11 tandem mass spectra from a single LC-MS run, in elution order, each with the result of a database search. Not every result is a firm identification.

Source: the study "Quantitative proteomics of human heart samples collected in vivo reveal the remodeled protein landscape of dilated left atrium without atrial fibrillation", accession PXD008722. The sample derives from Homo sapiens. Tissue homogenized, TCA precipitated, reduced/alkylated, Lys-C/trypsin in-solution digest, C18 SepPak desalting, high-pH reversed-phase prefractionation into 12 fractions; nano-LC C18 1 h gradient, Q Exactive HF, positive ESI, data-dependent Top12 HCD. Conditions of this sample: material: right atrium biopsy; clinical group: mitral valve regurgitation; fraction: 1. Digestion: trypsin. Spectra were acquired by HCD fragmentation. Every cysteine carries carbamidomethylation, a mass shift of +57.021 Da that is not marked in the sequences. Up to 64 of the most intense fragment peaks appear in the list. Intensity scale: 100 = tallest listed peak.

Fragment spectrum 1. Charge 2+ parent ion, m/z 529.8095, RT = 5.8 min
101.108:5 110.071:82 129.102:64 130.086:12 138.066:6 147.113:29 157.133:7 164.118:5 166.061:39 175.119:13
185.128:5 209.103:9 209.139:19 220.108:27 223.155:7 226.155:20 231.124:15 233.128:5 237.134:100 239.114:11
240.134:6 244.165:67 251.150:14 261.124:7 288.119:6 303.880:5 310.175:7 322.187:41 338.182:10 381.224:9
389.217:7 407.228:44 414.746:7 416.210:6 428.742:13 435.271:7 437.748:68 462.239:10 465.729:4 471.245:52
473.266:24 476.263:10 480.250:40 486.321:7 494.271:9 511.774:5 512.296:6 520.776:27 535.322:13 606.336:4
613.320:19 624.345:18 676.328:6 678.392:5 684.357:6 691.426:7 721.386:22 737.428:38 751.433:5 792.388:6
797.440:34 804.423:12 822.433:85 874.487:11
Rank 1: LAHLS[+27.9949]KHPK (probable, 90%)
PTMs: formylation on S5 | Mass error: +1.1 ppm | Matched intensity: 44% | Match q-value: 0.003 | Protein's organism: Homo sapiens | Neutral mass: 1057.604 Da
Matched peaks:
y1 147.113
y2 244.165
y3 381.224
y5 624.345
y6 737.428
y7 874.487
y7 2+ 437.748
y8 2+ 473.266
b2 185.128
b3 322.187
b4 435.271
b6 678.392
y1-H2O 129.102
y1-NH3 130.086
y2-H2O 226.155
y5-H2O 606.336
y7-H2O 2+ 428.742
b7-H2O 797.440
a2 157.133
internal HLS[+27.9949]K 494.271
immonium K 101.108
immonium H 110.071

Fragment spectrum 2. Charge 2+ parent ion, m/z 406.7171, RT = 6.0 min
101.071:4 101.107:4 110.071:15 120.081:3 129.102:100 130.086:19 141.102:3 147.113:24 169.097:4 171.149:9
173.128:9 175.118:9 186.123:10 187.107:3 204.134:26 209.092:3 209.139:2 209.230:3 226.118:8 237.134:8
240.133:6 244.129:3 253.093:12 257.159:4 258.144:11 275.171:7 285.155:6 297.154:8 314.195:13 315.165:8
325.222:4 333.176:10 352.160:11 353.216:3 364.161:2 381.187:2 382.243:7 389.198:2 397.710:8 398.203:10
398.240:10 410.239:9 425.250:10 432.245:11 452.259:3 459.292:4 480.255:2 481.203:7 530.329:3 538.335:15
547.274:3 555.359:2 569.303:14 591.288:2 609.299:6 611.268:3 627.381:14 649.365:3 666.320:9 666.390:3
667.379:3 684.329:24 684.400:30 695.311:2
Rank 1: KDHVEGK (confident, 99%)
PTMs: none | Mass error: +1.0 ppm | Matched intensity: 59% | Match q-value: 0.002 | Protein's organism: Homo sapiens | Neutral mass: 811.420 Da
Matched peaks:
y1 147.113
y2 204.134
y3 333.176
y4 432.245
y5 569.303
y5 2+ 285.155
y6 684.329
b2 244.129
b3 381.187
b4 480.255
b5 609.299
b6 666.320
y1-H2O 129.102
y1-NH3 130.086
y2-H2O 186.123
y2-NH3 187.107
y3-H2O 315.165
b2-H2O 226.118
b3-NH3 364.161
b5-H2O 591.288
a1 101.107
a4 452.259
precursor-H2O 2+ 397.710
precursor-NH3 2+ 398.203
internal DHV 352.160
internal DHVE 481.203
immonium H 110.071

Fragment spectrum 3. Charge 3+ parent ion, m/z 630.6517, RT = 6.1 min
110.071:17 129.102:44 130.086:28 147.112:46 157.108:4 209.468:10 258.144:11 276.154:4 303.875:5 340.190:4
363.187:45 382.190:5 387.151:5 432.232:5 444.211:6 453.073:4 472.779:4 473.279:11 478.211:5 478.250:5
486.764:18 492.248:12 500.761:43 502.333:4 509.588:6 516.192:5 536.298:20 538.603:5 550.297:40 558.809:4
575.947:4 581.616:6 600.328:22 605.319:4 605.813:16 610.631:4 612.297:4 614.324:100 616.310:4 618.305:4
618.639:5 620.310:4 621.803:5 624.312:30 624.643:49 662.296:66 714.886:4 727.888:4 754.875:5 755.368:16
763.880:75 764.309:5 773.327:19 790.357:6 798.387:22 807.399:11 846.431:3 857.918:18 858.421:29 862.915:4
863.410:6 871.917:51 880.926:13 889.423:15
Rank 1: RRHASAPSHVQPSDSEK as its M+1 isotope (confident, 99%)
PTMs: none | Matched intensity: 82% | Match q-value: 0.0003 | Protein's organism: Homo sapiens | Neutral mass: 1888.933 Da (M+1 peak)
Matched peaks:
y1 147.112
y2 276.154
y3 363.187
y4 478.211
y6 662.296
y7 790.357
y8 889.423
b2 2+ 157.108
b6 2+ 340.190
b8 2+ 432.232
b9 2+ 500.761
b10 2+ 550.297
b11 2+ 614.324
b14 2+ 763.880
b15 2+ 807.399
b16 2+ 871.917
y1-H2O 129.102
y1-NH3 130.086
y2-H2O 258.144
y7-NH3 773.327
y16-H2O 2+ 857.918
b8-NH3 846.431
b9-NH3 2+ 492.248
b11-H2O 2+ 605.319
b11-NH3 2+ 605.813
b14-H2O 2+ 754.875
b14-NH3 2+ 755.368
b15-H2O 2+ 798.387
b16-H2O 2+ 862.915
b16-NH3 2+ 863.410
precursor-H2O 3+ 624.312
precursor-NH3 3+ 624.643
internal PSDS 387.151
internal PSDSE 516.192
immonium H 110.071
y16-H2O 2+ isotope 858.421

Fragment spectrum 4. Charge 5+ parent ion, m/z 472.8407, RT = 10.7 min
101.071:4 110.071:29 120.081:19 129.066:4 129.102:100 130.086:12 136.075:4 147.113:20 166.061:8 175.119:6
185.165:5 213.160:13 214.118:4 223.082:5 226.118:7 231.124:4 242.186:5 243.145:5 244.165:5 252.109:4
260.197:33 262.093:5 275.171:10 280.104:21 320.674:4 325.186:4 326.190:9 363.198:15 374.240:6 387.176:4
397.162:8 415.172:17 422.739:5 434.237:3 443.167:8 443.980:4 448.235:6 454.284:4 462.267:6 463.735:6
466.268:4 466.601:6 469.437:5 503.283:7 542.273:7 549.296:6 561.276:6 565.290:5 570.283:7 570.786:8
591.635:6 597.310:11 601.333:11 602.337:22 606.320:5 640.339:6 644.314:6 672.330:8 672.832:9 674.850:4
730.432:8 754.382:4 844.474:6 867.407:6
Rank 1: [+27.9949]-HGGYKPTDKHKTDLNHENLK (probable, 85%)
PTMs: formylation on the N-terminus | Mass error: +0.1 ppm | Matched intensity: 55% | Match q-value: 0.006 | Protein's organism: Homo sapiens | Neutral mass: 2359.167 Da
Matched peaks:
y1 147.113
y2 260.197
y3 374.240
y4 503.283
y5 640.339
y5 2+ 320.674
y5 3+ 214.118
y6 754.382
y7 2+ 434.237
y9 2+ 542.273
y10 2+ 606.320
y11 2+ 674.850
y15 3+ 597.310
b1 166.061
b2 223.082
b3 280.104
b4 443.167
y1-H2O 129.102
y1-NH3 130.086
y2-H2O 242.186
b3-H2O 262.093
a3 252.109
a4 415.172
precursor-NH3 5+ 469.437
immonium H 110.071
immonium Y 136.075

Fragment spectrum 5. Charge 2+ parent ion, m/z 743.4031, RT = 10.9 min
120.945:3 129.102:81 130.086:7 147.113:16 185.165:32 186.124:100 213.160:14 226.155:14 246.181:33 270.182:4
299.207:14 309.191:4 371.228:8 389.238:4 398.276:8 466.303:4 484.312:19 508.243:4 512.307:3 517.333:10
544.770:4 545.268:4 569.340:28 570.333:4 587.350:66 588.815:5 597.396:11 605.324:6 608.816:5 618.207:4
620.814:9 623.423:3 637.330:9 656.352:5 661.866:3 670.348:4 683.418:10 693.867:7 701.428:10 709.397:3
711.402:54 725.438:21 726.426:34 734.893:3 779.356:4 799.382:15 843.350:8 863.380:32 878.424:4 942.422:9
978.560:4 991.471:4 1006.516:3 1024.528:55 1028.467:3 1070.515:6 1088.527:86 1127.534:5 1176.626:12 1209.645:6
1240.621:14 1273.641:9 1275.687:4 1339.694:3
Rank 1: VLGKPKPEEM[+15.9949]N[+0.9840]VK (confident, 99%)
PTMs: oxidation on M10 and deamidation on N11 | Mass error: +0.5 ppm | Matched intensity: 59% | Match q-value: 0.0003 | Protein's organism: Homo sapiens | Neutral mass: 1484.792 Da
Matched peaks:
y1 147.113
y2 246.181
y4 508.243
y7 863.380
y8 991.471
y9 1088.527
y9 2+ 544.770
y10 2+ 608.816
y11 1273.641
y11 2+ 637.330
y12 2+ 693.867
b2 213.160
b3 270.182
b4 398.276
b6 623.423
b9 978.560
b11 1240.621
b11 2+ 620.814
b12 1339.694
b12 2+ 670.348
y1-H2O 129.102
y1-NH3 130.086
y7-CH4SO 799.382
y9-CH4SO 1024.528
y9-H2O 1070.515
y11-CH4SO 1209.645
y11-CH4SO 2+ 605.324
y12-CH4SO 2+ 661.866
b11-CH4SO 1176.626
b12-CH4SO 1275.687
a2 185.165
precursor-CH4SO 2+ 711.402
precursor-NH3 2+ 734.893
internal LGK 299.207
internal PEEM[+15.9949]N[+0.9840] 618.207
y9 2+ isotope 545.268

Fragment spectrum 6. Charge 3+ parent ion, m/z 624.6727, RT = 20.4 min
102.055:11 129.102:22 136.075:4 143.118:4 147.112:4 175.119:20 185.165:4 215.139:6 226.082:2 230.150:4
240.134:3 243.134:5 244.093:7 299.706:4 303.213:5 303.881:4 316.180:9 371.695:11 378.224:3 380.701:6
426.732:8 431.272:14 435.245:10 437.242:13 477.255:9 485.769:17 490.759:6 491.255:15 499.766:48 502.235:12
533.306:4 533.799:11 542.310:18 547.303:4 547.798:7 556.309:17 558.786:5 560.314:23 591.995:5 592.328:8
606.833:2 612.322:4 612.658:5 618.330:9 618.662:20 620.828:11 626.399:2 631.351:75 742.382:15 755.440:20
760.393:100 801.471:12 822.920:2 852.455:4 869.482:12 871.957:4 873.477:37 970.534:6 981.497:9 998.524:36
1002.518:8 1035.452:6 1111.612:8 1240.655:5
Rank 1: unknown
Neutral mass: 1870.996 Da

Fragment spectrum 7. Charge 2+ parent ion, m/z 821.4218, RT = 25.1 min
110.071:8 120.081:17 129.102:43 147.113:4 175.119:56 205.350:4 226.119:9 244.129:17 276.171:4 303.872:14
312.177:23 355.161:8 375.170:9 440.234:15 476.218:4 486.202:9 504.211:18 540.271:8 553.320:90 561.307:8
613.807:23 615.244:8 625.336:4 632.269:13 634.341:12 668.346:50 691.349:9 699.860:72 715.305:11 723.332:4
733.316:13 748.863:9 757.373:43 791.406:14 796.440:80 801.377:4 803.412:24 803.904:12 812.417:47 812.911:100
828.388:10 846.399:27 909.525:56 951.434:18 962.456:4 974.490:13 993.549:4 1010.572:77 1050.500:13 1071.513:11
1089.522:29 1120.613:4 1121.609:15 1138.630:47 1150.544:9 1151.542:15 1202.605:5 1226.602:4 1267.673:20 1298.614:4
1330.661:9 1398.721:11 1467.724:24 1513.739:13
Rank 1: KN[+0.9840]MEQTIKDLQHR (confident, 99%)
PTMs: deamidation on N2 | Mass error: -0.8 ppm | Matched intensity: 82% | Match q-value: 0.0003 | Neutral mass: 1640.829 Da
Matched peaks:
y1 175.119
y2 312.177
y3 440.234
y4 553.320
y5 668.346
y6 796.440
y7 909.525
y8 1010.572
y9 1138.630
y10 1267.673
y10 2+ 634.341
y11 1398.721
y11 2+ 699.860
y12 1513.739
y12 2+ 757.373
b2 244.129
b3 375.170
b4 504.211
b5 632.269
b6 733.316
b7 846.399
b8 974.490
b9 1089.522
b10 1202.605
b11 1330.661
b12 1467.724
y8-NH3 993.549
y9-H2O 1120.613
y9-NH3 1121.609
y9-NH3 2+ 561.307
y10-H2O 2+ 625.336
y11-NH3 2+ 691.349
y12-NH3 2+ 748.863
b2-H2O 226.119
b4-H2O 486.202
b5-NH3 615.244
b6-H2O 715.305
b7-H2O 828.388
b9-H2O 1071.513
a4 476.218
precursor-H2O 2+ 812.417
precursor-NH3 2+ 812.911
immonium H 110.071

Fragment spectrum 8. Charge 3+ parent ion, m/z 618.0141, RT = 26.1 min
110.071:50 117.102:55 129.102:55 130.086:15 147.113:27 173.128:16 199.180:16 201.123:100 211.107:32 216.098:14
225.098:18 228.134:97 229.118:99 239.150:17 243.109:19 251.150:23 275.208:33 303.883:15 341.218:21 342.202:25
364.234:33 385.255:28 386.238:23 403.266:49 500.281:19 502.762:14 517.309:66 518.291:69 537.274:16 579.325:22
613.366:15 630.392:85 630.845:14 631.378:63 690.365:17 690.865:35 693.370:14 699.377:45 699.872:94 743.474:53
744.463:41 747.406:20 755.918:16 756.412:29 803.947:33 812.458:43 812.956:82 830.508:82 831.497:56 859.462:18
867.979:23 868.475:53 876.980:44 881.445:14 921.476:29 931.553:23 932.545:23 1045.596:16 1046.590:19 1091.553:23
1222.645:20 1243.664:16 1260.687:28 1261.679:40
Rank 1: VQ[+0.9840]LLHSQNTSLINQKK (possible, 60%); else VQLLHSQ[+0.9840]NTSLINQKK (unlikely, 15%); else VQLLHSQN[+0.9840]TSLINQKK (unlikely, 10%)
The peaks do not settle the modification site.
Neutral mass: 1851.020 Da
Matched peaks (first sequence):
y1 147.113
y2 275.208
y3 403.266
y4 517.309
y5 630.392
y6 743.474
y7 830.508
y8 931.553
y9 1045.596
y11 1260.687
y11 2+ 630.845
y12 2+ 699.377
y13 2+ 755.918
y14 2+ 812.458
y15 2+ 876.980
b2 229.118
b3 342.202
b8 921.476
b11 1222.645
y1-H2O 129.102
y1-NH3 130.086
y3-H2O 385.255
y3-NH3 386.238
y4-NH3 500.281
y5-NH3 613.366
y11-NH3 1243.664
y12-H2O 2+ 690.365
y12-NH3 2+ 690.865
y13-NH3 2+ 747.406
y14-NH3 2+ 803.947
y15-H2O 2+ 867.979
y15-NH3 2+ 868.475
b2-H2O 211.107
b9-H2O 2+ 502.762
b10-H2O 1091.553
a2 201.123
internal SQ 216.098
internal HS 225.098
internal IN 228.134
internal QN 243.109
internal LH 251.150
internal LIN 341.218
internal LLH 364.234
immonium H 110.071
y14 2+ isotope 812.956
y11 isotope 1261.679

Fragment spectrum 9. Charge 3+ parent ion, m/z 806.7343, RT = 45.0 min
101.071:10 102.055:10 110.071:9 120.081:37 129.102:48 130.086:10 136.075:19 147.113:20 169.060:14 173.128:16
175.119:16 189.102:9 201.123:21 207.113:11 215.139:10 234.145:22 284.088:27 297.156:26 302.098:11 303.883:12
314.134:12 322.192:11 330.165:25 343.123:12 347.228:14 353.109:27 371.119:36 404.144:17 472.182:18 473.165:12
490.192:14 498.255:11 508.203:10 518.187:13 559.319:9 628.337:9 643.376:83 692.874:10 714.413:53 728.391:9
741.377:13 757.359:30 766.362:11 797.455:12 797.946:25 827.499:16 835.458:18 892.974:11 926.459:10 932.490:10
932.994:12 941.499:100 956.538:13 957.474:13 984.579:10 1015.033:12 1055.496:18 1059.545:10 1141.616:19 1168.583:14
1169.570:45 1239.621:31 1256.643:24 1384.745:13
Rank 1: EGDSFPDTLAKN[+0.9840]GQEIAPAQISK as its M+1 isotope (probable, 90%)
PTMs: deamidation on N12 | Matched intensity: 67% | Protein's organism: Homo sapiens | Neutral mass: 2417.181 Da (M+1 peak)
Matched peaks:
y1 147.113
y2 234.145
y3 347.228
y6 643.376
y6 2+ 322.192
y7 714.413
y8 827.499
y9 956.538
y11 1141.616
y12 1256.643
y13 1384.745
y13 2+ 692.874
y14 2+ 728.391
y16 2+ 835.458
y17 2+ 892.974
y18 2+ 941.499
y19 2+ 1015.033
b3 302.098
y1-H2O 129.102
y1-NH3 130.086
y12-NH3 1239.621
y18-H2O 2+ 932.490
b2-H2O 169.060
b3-H2O 284.088
b4-H2O 371.119
b5-H2O 518.187
a1 102.055
internal IS-CO 173.128
internal IS 201.123
internal TL 215.139
internal PAQ 297.156
internal PDT 314.134
internal DTL 330.165
internal PDTLA 498.255
immonium Q 101.071
immonium F 120.081
y18-H2O 2+ isotope 932.994

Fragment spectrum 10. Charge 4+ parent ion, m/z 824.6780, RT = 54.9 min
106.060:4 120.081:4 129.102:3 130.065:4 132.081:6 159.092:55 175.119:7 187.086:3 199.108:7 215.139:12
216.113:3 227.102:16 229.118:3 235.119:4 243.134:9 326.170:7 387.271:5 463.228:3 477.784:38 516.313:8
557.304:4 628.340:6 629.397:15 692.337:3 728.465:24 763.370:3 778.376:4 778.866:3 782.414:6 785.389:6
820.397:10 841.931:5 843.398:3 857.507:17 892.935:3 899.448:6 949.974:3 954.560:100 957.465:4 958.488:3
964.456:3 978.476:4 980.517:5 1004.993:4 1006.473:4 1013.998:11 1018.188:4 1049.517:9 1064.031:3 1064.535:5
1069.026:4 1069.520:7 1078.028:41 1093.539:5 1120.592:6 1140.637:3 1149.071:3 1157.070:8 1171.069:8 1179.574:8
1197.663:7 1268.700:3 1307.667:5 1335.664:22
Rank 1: LEASRAPGPGGADGVPHIDTQAGWPEVLELVR as its M+1 isotope (confident, 99%)
PTMs: none | Matched intensity: 83% | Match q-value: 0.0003 | Protein's organism: Homo sapiens | Neutral mass: 3294.683 Da (M+1 peak)
Matched peaks:
y1 175.119
y3 387.271
y4 516.313
y5 629.397
y6 728.465
y7 857.507
y8 954.560
y8 2+ 477.784
y9 1140.637
y10 1197.663
y11 1268.700
y17 2+ 980.517
y30 3+ 1018.188
b2 243.134
b5 557.304
b6 628.340
b8 782.414
b13 1179.574
b15 1335.664
b17 2+ 785.389
b18 2+ 841.931
b19 2+ 899.448
b20 2+ 949.974
b21 2+ 1013.998
b22 2+ 1049.517
b23 2+ 1078.028
b24 2+ 1171.069
b21-H2O 2+ 1004.993
b23-H2O 2+ 1069.026
b23-NH3 2+ 1069.520
a2 215.139
a15 1307.667
internal PE-CO 199.108
internal PE 227.102
internal ID 229.118
internal PH 235.119
internal PEV 326.170
internal PHID 463.228
internal PHIDTQ 692.337
immonium W 159.092

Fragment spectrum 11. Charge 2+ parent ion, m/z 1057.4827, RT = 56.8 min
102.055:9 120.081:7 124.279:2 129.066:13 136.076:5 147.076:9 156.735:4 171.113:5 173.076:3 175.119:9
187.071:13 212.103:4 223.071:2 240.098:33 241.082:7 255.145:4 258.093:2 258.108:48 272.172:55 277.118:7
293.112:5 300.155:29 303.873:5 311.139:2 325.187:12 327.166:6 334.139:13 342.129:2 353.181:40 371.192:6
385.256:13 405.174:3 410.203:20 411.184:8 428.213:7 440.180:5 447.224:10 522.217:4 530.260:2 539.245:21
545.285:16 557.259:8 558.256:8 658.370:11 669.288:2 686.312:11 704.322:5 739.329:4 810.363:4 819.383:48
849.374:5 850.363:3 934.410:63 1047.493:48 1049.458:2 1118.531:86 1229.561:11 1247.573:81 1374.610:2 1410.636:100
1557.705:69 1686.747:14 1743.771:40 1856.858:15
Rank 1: none found
Neutral mass: 2112.951 Da